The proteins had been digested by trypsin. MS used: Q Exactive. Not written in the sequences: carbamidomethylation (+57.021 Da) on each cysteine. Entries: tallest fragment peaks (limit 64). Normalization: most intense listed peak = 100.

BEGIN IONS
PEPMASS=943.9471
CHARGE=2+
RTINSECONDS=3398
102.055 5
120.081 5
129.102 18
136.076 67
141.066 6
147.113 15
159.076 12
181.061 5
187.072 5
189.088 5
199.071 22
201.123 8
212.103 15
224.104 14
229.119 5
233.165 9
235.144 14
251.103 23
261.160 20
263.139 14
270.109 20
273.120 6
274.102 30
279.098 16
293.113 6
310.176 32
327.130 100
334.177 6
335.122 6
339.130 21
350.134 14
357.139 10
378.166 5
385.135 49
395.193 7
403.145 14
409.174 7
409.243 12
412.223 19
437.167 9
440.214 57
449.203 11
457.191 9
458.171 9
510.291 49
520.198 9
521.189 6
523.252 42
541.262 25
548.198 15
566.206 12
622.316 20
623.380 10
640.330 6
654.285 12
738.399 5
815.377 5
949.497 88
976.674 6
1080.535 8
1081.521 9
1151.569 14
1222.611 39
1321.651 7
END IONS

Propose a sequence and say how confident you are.
ESADYVAAMPNDITVYK
Confidence: 99%

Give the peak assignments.
ion	m/z
a1	102.055
y1-H2O	129.102
immonium Y	136.076
int. SA-H2O	141.066
y1	147.113
int. SA	159.076
int. AD	187.072
a2	189.088
b2-H2O	199.071
int. TV	201.123
int. PN	212.103
int. DI	229.119
int. YV-CO	235.144
int. DY-CO	251.103
int. YV	263.139
b3-H2O	270.109
int. SAD	274.102
int. DY	279.098
y2	310.176
int. PND	327.130
int. YVA	334.177
int. ADY	350.134
int. DYV	378.166
b4-H2O	385.135
b4	403.145
y3	409.243
int. SADY	437.167
int. PNDI	440.214
int. ADYV	449.203
int. MPND	458.171
y4	510.291
int. PNDIT	541.262
b5-H2O	548.198
b5	566.206
y5	623.380
int. PNDITV	640.330
y6	738.399
y8	949.497
y9	1080.535
y10	1151.569
y11	1222.611

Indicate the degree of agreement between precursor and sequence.
Theoretical m/z 943.9457; mass error +1.5 ppm.

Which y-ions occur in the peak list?
y1, y2, y3, y4, y5, y6, y8, y9, y10 and y11.

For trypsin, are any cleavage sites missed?
Zero.